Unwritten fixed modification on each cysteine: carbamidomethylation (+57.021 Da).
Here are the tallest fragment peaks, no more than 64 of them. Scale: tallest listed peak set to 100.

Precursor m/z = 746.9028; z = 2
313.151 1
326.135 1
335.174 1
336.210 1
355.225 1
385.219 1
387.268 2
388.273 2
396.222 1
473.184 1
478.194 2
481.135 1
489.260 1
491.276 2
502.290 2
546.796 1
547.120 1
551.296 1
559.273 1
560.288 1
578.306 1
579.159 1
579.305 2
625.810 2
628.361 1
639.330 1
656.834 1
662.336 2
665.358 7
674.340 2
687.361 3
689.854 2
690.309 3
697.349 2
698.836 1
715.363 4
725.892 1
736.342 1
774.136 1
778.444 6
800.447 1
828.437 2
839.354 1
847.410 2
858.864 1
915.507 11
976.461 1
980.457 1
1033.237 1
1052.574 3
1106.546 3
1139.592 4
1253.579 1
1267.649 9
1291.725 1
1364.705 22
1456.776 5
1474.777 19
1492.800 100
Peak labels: 387.268 y3 +LVR, 502.290 y4 +D, 665.358 y5 +Y, 778.444 y6 +I, 915.507 y7 +H, 1052.574 y8 +H, 1139.592 y9 +S, 1267.649 y10 +Q, 1364.705 y11 +P, 578.306 b5, 715.363 b6 +H, 828.437 b7 +I, 1106.546 b9 +YD, 625.810 y10-NH3++, 674.340 y11-NH3++, 336.210 b3-H2O, 560.288 b5-H2O, 697.349 b6-H2O, 800.447 a7, 1492.800 parent, 313.151 PQS internal
Peptide matches:
1. KPQSHHIYDLVR (99%)
Modified residues: none
Elemental formula: C67H105N21O18
Monoisotopic mass: 1491.7946 Da
Share of listed intensity explained: 71%
Cleavages seen: 9 of 11
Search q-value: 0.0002
From protein: Solute carrier family 22 member 21 (Slc22a21, Q9WTN6)
Protein positions: 328-339
Residues whose order the peaks leave open: L10-R12

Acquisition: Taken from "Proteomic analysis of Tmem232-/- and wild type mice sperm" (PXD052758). Origin (species): Mus musculus. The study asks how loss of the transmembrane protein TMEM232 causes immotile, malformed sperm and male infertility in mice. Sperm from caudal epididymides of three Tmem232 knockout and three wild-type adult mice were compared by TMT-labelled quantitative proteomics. Sample conditions: material: sperm from caudal epididymis; time: 8 weeks old; multiplexed genotypes: Tmem232 knockout and wild type. Digestion protease: trypsin. Source instrument: timsTOF Pro. Peaks come from MaxQuant's processed lists, in which most multiply charged fragments are given as 1+.